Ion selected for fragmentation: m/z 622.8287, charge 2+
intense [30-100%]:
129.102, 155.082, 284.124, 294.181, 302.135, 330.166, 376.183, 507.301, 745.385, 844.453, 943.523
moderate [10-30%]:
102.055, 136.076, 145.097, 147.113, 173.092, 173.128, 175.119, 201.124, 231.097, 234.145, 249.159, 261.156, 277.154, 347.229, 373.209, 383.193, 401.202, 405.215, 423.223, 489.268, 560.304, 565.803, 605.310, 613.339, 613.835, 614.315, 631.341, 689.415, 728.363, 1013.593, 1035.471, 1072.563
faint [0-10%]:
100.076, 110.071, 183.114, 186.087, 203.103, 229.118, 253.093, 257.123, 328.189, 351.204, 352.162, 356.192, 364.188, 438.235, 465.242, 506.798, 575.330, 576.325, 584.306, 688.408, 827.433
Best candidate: ATEVVNAAIDNK
Confidence: confident, 99%
PTMs: none; Formula: C52H89N15O20; Theoretical neutral mass: 1243.6408 Da; Mass error: +1.6 ppm; Share of listed intensity explained: 69%; Backbone bonds with an ion: 10 of 11; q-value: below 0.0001; Source protein: S-adenosylmethionine:tRNA ribosyltransferase-isomerase (queA, F0RDQ5); Protein positions: 243-254; Residues whose order the peaks leave open: A1-T2
Peak labels:
* 102.055 = Imm-E
* 129.102 = y1-H2O
* 145.097 = a2
* 147.113 = y1
* 155.082 = b2-H2O
* 173.092 = b2
* 186.087 = int NA
* 201.124 = int EV-CO
* 203.103 = int TE-CO
* 229.118 = int EV
* 231.097 = int TE
* 257.123 = int NAA
* 261.156 = y2
* 284.124 = b3-H2O
* 302.135 = b3
* 328.189 = int EVV
* 330.166 = int TEV
* 356.192 = int VNAA
* 364.188 = y7-H2O++
* 373.209 = a4
* 376.183 = y3
* 383.193 = b4-H2O
* 401.202 = b4
* 489.268 = y4
* 560.304 = y5
* 614.315 = b6
* 631.341 = y6
* 728.363 = y7-NH3
* 745.385 = y7
* 827.433 = y8-NH3
* 844.453 = y8
* 943.523 = y9
* 1072.563 = y10

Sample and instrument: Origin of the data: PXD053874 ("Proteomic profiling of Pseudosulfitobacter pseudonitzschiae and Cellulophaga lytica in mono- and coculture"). The study covers Cellulophaga lytica and Pseudosulfitobacter pseudonitzschiae. Conditions of this sample: material: cells from agar colonies; medium: RMAR agar (1.2% agar). Digest: trypsin. Instrument: Orbitrap Exploris 480, HCD.